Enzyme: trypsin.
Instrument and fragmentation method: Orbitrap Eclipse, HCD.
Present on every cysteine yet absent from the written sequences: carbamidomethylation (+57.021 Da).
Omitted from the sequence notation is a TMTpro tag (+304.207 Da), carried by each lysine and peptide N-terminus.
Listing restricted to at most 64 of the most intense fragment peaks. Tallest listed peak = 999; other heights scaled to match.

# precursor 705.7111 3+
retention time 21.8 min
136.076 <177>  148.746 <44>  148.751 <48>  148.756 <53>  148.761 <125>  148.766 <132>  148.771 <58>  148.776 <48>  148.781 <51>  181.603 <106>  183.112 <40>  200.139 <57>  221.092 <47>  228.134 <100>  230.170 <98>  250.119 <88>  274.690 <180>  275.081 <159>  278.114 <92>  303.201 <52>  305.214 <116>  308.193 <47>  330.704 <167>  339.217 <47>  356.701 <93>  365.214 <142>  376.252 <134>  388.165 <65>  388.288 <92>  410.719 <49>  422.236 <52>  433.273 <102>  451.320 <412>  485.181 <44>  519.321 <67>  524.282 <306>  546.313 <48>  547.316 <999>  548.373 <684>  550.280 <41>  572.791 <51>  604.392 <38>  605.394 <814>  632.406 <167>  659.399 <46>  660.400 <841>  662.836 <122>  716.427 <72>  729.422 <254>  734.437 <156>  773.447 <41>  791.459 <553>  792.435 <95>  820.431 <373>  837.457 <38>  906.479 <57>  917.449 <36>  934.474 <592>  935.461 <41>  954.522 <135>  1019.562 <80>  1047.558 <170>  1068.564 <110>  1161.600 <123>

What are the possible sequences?
AGNLCNLNYGEGPK, near certain, 99%

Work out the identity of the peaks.
451.320 [y1], 548.373 [y2], 274.690 [y2^2], 605.394 [y3], 303.201 [y3^2], 734.437 [y4], 791.459 [y5], 954.522 [y6], 1068.564 [y7], 376.252 [b1], 433.273 [b2], 547.316 [b3], 660.400 [b4], 820.431 [b5], 934.474 [b6], 1047.558 [b7], 1161.600 [b8], 716.427 [y4-18], 773.447 [y5-18], 917.449 [b6-17], 519.321 [a3], 632.406 [a4], 792.435 [a5], 906.479 [a6], 1019.562 [a7], 200.139 [internal NL-28], 221.092 [internal YG], 228.134 [internal NL], 250.119 [internal NY-28], 275.081 [internal CN], 278.114 [internal NY], 388.165 [internal NLC], 136.076 [imm Y], 305.214 [whole tag]

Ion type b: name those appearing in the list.
b1, b2, b3, b4, b5, b6, b7 and b8.